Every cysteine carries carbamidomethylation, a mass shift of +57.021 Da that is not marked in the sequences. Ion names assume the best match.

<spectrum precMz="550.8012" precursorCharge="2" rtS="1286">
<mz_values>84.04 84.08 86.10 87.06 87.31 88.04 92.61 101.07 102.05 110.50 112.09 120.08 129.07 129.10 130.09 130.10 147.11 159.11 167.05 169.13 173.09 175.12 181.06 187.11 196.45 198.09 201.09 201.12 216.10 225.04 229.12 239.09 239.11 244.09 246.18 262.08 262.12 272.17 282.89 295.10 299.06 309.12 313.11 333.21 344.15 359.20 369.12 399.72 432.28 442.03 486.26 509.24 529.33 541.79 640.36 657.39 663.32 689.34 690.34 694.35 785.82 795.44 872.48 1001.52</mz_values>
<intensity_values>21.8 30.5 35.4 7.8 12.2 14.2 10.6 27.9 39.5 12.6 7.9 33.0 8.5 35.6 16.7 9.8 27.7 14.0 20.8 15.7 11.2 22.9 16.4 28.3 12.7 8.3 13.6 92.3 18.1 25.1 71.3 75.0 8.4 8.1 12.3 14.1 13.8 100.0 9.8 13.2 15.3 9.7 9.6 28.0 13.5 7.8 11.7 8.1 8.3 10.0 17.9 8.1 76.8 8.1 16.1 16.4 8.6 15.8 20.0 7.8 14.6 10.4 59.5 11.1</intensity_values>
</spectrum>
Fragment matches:
ion	m/z
y1 +K	147.11
y2 +V	246.18
y3 +S	333.21
y4 +V	432.28
y5 +P	529.33
y6 +Q	657.39
y8 +SQ	872.48
y9 +E	1001.52
b2 +VE	229.12
y1-H2O	129.10
y1-NH3	130.09
y6-NH3	640.36
a2	201.12
prec-H2O 2+	541.79
internal SQQ	344.15
imm E-H2O	84.04
imm K-NH3	84.08
imm Q	101.07
imm E	102.05
Sequence: VESQQPVSVK (confident)
Calculated mass: 1099.5873 Da; Precursor mass error: +0.5 ppm; Explained intensity: 44%; Cleavages seen: 8 of 9; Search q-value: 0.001; Protein: Probable serine/threonine-protein kinase kinX (zgc:66433, A0A671Y4C1); Order not fixed by the main ion series: S3-Q4

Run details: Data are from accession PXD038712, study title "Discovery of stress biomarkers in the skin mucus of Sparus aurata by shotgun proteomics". In terms of species, the sample is from Sparus aurata. Sample details: material: skin mucus; treatment: hypoxia. The peptides result from digestion with trypsin. The measurements were made on Q Exactive.